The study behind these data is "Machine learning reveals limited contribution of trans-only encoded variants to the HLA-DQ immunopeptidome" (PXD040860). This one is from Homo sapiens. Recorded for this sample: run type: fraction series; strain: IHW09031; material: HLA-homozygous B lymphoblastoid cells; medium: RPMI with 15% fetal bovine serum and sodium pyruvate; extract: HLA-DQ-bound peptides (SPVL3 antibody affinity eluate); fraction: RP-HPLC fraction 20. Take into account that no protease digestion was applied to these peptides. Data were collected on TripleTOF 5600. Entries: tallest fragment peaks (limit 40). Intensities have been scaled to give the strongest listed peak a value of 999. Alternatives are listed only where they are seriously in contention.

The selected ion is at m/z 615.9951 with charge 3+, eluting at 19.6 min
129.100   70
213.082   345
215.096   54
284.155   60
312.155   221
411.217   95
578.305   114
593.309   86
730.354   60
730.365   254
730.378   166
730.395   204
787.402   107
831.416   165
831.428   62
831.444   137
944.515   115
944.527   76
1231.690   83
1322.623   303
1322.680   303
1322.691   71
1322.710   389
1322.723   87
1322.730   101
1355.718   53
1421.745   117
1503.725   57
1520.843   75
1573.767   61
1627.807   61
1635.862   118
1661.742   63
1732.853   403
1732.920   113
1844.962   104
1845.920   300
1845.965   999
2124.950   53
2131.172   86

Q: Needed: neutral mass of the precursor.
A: Mass (neutral) 1844.963 Da, computed as (m/z − 1.00728) × 3.

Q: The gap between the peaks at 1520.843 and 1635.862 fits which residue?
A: Delta = 115.019; match: aspartate (D) (residue mass 115.027).

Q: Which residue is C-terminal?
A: S, serine.

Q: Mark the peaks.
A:
312.155,int PDV
578.305,y16+++
593.309,int PGSHLT
730.378,y6
831.416,y7
944.515,y8
1322.680,y12
1421.745,y13
1520.843,y14
1635.862,y15
1732.853,y16
1845.965,precursor

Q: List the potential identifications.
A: IPDVVPGSHLTPIERES (confidence 99%)